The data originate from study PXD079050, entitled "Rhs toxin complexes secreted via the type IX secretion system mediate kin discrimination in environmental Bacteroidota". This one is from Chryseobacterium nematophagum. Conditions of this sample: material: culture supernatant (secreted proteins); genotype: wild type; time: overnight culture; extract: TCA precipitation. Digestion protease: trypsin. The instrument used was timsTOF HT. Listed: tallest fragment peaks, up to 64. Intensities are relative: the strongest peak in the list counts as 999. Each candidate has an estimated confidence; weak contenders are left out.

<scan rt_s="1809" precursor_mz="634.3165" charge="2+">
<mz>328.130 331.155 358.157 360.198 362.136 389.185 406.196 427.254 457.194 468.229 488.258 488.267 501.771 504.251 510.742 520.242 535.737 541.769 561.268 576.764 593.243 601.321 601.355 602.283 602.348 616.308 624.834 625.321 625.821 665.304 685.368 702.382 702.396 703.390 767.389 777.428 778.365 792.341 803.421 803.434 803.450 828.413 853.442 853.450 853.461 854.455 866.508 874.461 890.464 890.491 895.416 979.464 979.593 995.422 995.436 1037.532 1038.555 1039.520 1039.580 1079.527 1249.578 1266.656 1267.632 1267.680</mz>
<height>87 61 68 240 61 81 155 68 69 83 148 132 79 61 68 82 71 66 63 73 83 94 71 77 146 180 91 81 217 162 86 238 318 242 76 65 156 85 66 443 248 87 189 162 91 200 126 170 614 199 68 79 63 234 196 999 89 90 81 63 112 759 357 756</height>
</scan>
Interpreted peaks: y_3 360.198, y_4 488.258, y_6 702.396, y_7 803.434, y_8 890.464, y_9 1037.532, y_6-17 685.368, parent-18^2 625.321, parent 1267.632
Candidate peptides:
* TEFSTTLQNAR - almost certain, 99%
Mods: none; Elemental formula: C53H86N16O20; Monoisotopic mass: 1266.6204 Da; Precursor error: -1.6 ppm; Matched intensity: 30%; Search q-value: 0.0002; Observed mass: 1266.618 Da; Order taken from the database: T1-E2, T6-L7, N9-R11